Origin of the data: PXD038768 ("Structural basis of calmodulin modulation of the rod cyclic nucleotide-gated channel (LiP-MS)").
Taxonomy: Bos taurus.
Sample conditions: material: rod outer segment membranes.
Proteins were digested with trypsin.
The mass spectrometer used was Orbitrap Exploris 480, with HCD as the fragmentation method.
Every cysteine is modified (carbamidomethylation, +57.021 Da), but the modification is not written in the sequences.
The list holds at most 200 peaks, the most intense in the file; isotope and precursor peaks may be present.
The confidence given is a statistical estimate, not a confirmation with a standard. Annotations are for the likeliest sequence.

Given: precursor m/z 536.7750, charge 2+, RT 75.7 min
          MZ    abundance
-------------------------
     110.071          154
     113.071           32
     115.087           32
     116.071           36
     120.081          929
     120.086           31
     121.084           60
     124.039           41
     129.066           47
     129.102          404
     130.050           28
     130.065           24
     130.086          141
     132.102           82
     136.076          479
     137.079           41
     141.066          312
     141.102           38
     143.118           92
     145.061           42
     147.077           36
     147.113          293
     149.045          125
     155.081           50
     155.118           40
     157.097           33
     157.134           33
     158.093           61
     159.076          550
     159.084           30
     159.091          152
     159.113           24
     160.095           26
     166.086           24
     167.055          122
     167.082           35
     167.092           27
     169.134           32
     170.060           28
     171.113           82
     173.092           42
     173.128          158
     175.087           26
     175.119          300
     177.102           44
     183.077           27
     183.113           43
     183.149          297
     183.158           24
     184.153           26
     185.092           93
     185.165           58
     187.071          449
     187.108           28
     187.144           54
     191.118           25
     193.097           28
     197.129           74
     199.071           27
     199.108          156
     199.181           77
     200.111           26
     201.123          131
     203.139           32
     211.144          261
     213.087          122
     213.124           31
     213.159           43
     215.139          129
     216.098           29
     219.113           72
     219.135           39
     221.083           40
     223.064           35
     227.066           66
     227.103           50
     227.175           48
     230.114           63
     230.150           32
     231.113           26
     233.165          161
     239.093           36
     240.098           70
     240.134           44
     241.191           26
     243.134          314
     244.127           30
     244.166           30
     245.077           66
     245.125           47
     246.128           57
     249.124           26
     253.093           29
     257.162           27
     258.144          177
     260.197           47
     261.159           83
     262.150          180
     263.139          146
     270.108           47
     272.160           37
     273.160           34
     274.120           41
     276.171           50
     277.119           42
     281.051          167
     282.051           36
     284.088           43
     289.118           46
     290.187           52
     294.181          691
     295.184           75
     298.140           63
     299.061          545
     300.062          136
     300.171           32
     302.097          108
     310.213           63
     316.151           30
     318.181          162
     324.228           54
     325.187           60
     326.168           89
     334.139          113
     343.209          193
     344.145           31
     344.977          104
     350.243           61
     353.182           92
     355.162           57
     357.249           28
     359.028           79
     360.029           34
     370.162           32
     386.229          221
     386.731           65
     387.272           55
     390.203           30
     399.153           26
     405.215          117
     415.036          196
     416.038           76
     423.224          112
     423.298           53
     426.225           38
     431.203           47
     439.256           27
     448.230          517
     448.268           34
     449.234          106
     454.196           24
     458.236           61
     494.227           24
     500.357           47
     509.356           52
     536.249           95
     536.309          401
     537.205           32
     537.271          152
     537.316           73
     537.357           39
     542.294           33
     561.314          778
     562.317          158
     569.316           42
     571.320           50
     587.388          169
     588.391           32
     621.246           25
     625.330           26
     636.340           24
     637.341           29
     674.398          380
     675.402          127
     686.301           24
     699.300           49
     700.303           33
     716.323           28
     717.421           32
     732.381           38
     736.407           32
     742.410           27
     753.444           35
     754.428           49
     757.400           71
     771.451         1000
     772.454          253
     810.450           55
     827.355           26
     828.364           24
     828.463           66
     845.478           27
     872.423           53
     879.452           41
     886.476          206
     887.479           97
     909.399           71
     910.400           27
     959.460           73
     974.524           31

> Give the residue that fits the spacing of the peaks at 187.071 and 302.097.
The gap equals 115.026 and corresponds to aspartate (D), which has a residue mass of 115.027.

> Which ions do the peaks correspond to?
158.093 = y1-NH3, 159.076 = a2, 159.091 = W immonium, 160.095 = W immonium isotope, 175.119 = y1, 187.071 = b2, 245.125 = y2-NH3, 262.150 = y2, 284.088 = b3-H2O, 302.097 = b3, 324.228 = int PLL, 326.168 = int DPL, 386.229 = y6++, 386.731 = y6++ isotope, 399.153 = b4, 431.203 = y3-NH3, 439.256 = int DPLL, 448.230 = y3, 449.234 = y3 isotope, 494.227 = b5-H2O, 561.314 = y4, 562.317 = y4 isotope, 674.398 = y5, 675.402 = y5 isotope, 753.444 = y6-H2O, 754.428 = y6-NH3, 771.451 = y6, 772.454 = y6 isotope, 886.476 = y7, 887.479 = y7 isotope

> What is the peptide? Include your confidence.
GEDPLLWSR (prob. 0.99)

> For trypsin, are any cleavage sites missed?
The peptide contains none.